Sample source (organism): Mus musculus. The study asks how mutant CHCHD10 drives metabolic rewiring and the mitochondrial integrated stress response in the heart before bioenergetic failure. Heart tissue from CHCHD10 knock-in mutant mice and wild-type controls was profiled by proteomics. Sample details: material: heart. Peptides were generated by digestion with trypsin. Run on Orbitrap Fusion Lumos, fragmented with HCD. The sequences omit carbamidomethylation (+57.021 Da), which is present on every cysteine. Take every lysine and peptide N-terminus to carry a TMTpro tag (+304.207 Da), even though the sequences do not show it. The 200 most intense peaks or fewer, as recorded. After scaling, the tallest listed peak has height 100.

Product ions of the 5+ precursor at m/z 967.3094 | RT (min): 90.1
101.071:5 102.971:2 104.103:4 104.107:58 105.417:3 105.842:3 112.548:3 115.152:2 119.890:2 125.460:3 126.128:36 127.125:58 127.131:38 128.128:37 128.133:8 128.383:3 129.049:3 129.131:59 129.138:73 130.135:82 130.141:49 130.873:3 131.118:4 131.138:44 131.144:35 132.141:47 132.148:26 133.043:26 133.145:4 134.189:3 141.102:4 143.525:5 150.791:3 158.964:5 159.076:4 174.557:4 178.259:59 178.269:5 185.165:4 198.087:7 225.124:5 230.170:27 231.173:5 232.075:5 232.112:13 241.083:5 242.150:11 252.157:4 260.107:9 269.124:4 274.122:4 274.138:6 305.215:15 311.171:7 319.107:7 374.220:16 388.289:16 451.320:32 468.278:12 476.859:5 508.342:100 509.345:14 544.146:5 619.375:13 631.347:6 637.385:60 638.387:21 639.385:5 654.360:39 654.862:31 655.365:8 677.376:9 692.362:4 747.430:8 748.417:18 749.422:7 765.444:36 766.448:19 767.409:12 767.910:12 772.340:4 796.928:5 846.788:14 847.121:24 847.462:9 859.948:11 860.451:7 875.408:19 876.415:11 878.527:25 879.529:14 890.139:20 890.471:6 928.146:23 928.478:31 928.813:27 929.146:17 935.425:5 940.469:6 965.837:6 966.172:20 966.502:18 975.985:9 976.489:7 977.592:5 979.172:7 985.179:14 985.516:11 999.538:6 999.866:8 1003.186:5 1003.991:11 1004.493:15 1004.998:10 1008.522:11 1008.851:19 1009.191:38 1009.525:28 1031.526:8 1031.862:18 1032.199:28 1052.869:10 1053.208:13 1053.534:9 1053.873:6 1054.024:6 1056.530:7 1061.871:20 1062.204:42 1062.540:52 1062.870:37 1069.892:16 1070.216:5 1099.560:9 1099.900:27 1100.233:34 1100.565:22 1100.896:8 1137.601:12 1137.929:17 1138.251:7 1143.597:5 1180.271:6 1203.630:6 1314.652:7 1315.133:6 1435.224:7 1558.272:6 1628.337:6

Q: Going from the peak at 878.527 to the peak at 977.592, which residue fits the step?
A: Here the gap is 99.065, a match for valine (V) with its residue mass of 99.068.

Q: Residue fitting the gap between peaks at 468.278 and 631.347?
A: They sit 163.069 apart, and that matches tyrosine (Y) (residue mass 163.063).

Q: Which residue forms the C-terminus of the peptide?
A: K = lysine.

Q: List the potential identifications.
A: YYEDKPEGGACAGVKEDLGACLLQSACVLQEGK - confident

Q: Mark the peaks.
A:
ion	m/z
y1	451.32
y2	508.34
y3	637.39
y4	765.44
y5	878.53
y6	977.59
y27^3+	1143.60
b1	468.28
b2	631.35
b4	875.41
b5^2+	654.36
b7^2+	767.41
b10^2+	859.95
b13^2+	1003.99
b15^3+	846.79
b17^3+	928.15
b20^3+	1008.52
b21^3+	1061.87
b22^3+	1099.56
y3-H2O	619.38
y4-H2O	747.43
y4-NH3	748.42
y4-H2O^2+	374.22
internal-SA	159.08
internal-AC	232.08
internal-CV-CO	232.11
internal-LQ	242.15
internal-CV	260.11
internal-CL	274.12
internal-SAC	319.11
internal-EDK	677.38
imm. Q	101.07
imm. C(cam)	133.04
whole tag	305.22
reporter	126.13
reporter	127.13
reporter	127.13
reporter	128.13
reporter	128.13
reporter	129.13
reporter	129.14
reporter	130.14
reporter	130.14
reporter	131.14
reporter	131.14
reporter	132.14
reporter	132.15
reporter	133.15
y2 M+1	509.35
y3 M+1	638.39
y3 M+2	639.39
b5^2+ M+1	654.86
b5^2+ M+2	655.37
y4-NH3 M+1	749.42
y4 M+1	766.45
b7^2+ M+1	767.91
b15^3+ M+1	847.12
b15^3+ M+2	847.46
b10^2+ M+1	860.45
b4 M+1	876.42
y5 M+1	879.53
b17^3+ M+1	928.48
b17^3+ M+2	928.81
b17^3+ M+3	929.15
b13^2+ M+1	1004.49
b13^2+ M+2	1005.00
b20^3+ M+1	1008.85
b20^3+ M+2	1009.19
b20^3+ M+3	1009.53
b21^3+ M+1	1062.20
b21^3+ M+2	1062.54
b21^3+ M+3	1062.87
b22^3+ M+1	1099.90
b22^3+ M+2	1100.23
b22^3+ M+3	1100.57

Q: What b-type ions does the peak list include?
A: b1, b2, b4, b5, b7, b10, b13, b15, b17, b20, b21 and b22.

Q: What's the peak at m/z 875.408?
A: The peak at m/z 875.408 belongs to b4, i.e. the first 4 residues (YYED), charge 1+.